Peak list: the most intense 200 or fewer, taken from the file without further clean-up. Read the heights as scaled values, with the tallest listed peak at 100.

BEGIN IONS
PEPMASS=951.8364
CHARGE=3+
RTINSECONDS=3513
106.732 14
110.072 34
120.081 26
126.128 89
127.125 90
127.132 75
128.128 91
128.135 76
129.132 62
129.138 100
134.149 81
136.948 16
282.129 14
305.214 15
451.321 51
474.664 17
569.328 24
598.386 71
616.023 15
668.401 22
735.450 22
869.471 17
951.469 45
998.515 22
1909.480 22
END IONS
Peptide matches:
1. (tmtpro)-YTVGGSETFDSLTDLVEHFK(tmtpro) (90%)
Modified residues: a TMTpro tag on the N-terminus and a TMTpro tag on K20
Chemical formula: C117[13C]14H199N25[15N]4O41
Calculated monoisotopic mass: 2852.4729 Da
Error: +5.1 ppm
Cleavages seen: 7 of 19
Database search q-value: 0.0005
Species: Mus musculus
Neutral mass: 2852.487 Da
Peak annotations: 129.14 reporter; 128.13 reporter; 127.13 reporter; 126.13 reporter; 134.15 reporter; 128.14 reporter; 127.13 reporter; 598.39 y_2+; 129.13 reporter; 451.32 y_1+; 110.07 imm(H); 120.08 imm(F); 569.33 b_2+; 668.40 b_3+; 735.45 y_3+; 998.52 b_7+; 869.47 b_6+; 305.21 intact tag

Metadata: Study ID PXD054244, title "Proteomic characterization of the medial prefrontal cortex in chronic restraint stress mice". Material from Mus musculus was analysed. Recorded for this sample: material: medial prefrontal cortex. Enzymatic digestion was performed using trypsin. Source instrument: Orbitrap Fusion Lumos.